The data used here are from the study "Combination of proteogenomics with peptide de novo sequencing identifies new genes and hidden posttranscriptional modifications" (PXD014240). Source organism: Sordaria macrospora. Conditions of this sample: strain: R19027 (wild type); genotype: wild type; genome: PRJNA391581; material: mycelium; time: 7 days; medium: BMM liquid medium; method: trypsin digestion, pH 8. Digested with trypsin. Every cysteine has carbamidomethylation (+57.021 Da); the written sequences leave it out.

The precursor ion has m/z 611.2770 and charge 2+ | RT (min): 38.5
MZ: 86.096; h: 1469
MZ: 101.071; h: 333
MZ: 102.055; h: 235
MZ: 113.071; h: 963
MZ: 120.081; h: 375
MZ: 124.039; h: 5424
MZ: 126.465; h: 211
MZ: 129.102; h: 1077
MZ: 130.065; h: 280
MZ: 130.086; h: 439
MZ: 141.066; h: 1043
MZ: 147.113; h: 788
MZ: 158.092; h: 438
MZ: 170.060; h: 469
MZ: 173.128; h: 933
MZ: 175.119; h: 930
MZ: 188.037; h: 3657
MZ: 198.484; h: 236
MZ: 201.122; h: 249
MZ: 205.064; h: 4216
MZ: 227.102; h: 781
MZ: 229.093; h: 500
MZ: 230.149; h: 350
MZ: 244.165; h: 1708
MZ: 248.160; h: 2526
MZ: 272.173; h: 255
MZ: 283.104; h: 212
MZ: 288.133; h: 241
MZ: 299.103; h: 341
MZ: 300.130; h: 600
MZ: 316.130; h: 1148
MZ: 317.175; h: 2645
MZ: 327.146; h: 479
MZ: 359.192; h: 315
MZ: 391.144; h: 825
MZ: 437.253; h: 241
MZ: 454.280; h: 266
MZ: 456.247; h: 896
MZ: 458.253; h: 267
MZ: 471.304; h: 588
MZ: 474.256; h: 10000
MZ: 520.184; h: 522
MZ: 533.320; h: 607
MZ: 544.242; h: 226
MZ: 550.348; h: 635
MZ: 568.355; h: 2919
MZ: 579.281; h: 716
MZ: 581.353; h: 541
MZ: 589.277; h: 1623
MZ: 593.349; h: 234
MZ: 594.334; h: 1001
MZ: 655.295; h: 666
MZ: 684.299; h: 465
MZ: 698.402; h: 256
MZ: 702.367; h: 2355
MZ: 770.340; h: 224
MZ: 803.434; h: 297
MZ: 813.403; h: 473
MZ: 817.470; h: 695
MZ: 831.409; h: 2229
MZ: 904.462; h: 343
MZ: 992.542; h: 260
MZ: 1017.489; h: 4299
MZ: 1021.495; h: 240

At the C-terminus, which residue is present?
Lysine, written K.

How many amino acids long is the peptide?
10 residues long.

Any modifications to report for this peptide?
Yes, oxidation on M2.

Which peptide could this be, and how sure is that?
GM[+15.9949]WEIDPETK
Conf.: confident

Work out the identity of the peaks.
imm(L/I) at 86.096; imm(E) at 102.055; y1-H2O at 129.102; y1-NH3 at 130.086; b2-CH4SO at 141.066; y1 at 147.113; b2 at 205.064; int(PE) at 227.102; y2-H2O at 230.149; y2 at 248.160; int(WE-CO) at 288.133; int(WE) at 316.130; b3-CH4SO at 327.146; y3-H2O at 359.192; b3 at 391.144; y4-H2O at 456.247; y4 at 474.256; b4 at 520.184; int(WEID) at 544.242; precursor-CH4SO(2+) at 579.281; y5 at 589.277; b6-CH4SO at 684.299; y6 at 702.367; y7-H2O at 813.403; y7 at 831.409; y8 at 1017.489

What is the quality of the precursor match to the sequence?
Since the calculated m/z is 611.2764, the error works out to +0.9 ppm.

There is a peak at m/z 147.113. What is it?
The ion observed at m/z 147.113 is y1. It represents the last residue (K), charge 1+.

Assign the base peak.
The ion y4 accounts for m/z 474.256: the last 4 residues (PETK), charge 1+.